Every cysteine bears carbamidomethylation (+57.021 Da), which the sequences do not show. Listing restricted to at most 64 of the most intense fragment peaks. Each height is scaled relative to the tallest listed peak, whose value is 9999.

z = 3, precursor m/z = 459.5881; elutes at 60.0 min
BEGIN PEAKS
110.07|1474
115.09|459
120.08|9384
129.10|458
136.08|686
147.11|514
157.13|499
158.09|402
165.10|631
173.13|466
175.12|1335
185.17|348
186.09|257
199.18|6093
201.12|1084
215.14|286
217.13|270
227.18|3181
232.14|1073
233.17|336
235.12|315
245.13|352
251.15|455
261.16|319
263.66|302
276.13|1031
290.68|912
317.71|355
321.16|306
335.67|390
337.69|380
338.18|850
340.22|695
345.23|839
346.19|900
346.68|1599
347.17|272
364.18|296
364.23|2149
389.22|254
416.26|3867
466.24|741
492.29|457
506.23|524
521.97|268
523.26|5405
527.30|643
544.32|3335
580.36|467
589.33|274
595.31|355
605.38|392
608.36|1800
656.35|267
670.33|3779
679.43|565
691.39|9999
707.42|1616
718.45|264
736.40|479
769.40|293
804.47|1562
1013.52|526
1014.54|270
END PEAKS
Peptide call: LLHPFVFGQYR
Match probability: 0.99
Mods: none
Calculated mass: 1375.7401 Da
Cleavages seen: 8 of 10
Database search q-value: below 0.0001
Measured neutral mass: 1375.742 Da
Order not fixed by the main ion series: P4-F5
Fragment assignments: 175.12 [y1 +R]; 338.18 [y2 +Y]; 466.24 [y3 +Q]; 523.26 [y4 +G]; 670.33 [y5 +F]; 335.67 [y5(2+)]; 769.40 [y6 +V]; 1013.52 [y8 +PF]; 227.18 [b2 +LL]; 364.23 [b3 +H]; 608.36 [b5 +PF]; 707.42 [b6 +V]; 158.09 [y1-NH3]; 321.16 [y2-NH3]; 506.23 [y4-NH3]; 199.18 [a2]; 580.36 [a5]; 679.43 [a6]; 186.09 [GQ internal]; 217.13 [PF-CO internal]; 235.12 [HP internal]; 245.13 [PF internal]; 251.15 [LH internal]; 110.07 [imm(H)]; 120.08 [imm(F)]; 136.08 [imm(Y)]

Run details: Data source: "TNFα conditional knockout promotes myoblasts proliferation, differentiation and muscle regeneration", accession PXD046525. Sample origin: Mus musculus. Conditions of this sample: material: primary myoblasts; genotype: floxed control (Tnf flox); time: 2 days differentiation; extract: nuclear protein fraction. enzyme=trypsin. Peptides were fragmented with HCD and the spectra were recorded on Orbitrap Exploris 480.